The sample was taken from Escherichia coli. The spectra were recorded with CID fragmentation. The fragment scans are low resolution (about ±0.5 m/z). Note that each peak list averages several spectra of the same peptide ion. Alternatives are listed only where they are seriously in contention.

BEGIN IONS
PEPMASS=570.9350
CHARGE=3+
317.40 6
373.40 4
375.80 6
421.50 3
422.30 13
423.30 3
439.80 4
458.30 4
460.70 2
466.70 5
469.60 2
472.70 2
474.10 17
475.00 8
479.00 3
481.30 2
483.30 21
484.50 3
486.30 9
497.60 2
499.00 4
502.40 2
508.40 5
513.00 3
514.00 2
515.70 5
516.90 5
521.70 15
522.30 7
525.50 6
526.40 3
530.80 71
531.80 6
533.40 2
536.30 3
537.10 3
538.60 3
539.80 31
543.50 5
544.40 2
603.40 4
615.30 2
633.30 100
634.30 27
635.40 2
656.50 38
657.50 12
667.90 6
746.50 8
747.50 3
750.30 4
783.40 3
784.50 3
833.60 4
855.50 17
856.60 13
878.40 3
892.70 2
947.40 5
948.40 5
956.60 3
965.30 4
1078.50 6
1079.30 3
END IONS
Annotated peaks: {"y4": 536.30, "y5": 633.30, "y6": 746.50, "y7": 833.60, "y8(2+)": 481.30, "b5": 603.40, "b6": 750.30, "b7": 878.40, "b8": 965.30, "b8(2+)": 483.30, "b9": 1078.50, "b9(2+)": 539.80, "b4-H2O": 422.30, "b8-H2O(2+)": 474.10, "b9-H2O(2+)": 530.80, "b4-H2O isotope": 423.30, "y5 isotope": 634.30, "y6 isotope": 747.50, "b9 isotope": 1079.30}
Peptide matches:
1. HSQSYM[Oxidation]QSLPDFVR 99%
PTMs: oxidation on M6
Calculated mass: 1709.7832 Da
Explained intensity: 57%
Backbone bonds with an ion: 6 of 13
Source protein: Acetolactate synthase isozyme 3 large subunit (ilvI, P00893)
Position in protein: 493-506